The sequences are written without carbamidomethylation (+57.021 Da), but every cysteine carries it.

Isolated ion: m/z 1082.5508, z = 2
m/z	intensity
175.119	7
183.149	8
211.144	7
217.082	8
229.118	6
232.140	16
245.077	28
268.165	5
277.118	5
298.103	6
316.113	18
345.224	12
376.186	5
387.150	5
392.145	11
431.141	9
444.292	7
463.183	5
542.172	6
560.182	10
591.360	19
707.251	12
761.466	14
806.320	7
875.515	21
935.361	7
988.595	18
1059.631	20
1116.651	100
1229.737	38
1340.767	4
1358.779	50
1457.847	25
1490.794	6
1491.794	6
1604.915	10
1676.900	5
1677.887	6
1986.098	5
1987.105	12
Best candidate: DEADEFVEIGALNGIFVLGR
Confidence: 99%
Also possible: none in contention
PTMs: none
Chemical formula: C97H150N24O32
Calculated mass: 2163.0848 Da
Error: +1.0 ppm
Backbone bonds with an ion: 17 of 19
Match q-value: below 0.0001
Neutral mass: 2163.087 Da
Fragment annotation: 175.12 y1+, 217.08 a2+, 229.12 int. VE, 232.14 y2+, 245.08 b2+, 277.12 int. EF, 298.10 b3-H2O+, 316.11 b3+, 345.22 y3+, 376.19 int. EFV, 392.15 int. DEF, 431.14 b4+, 444.29 y4+, 463.18 int. ADEF, 542.17 b5-H2O+, 560.18 b5+, 591.36 y5+, 707.25 b6+, 761.47 y7+, 806.32 b7+, 875.52 y8+, 935.36 b8+, 988.60 y9+, 1059.63 y10+, 1116.65 y11+, 1229.74 y12+, 1340.77 y13-H2O+, 1358.78 y13+, 1457.85 y14+, 1604.92 y15+

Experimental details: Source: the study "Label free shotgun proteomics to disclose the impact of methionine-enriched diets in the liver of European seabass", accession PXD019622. Material from Dicentrarchus labrax was analysed. The protease used was trypsin. Which instrument? Q Exactive.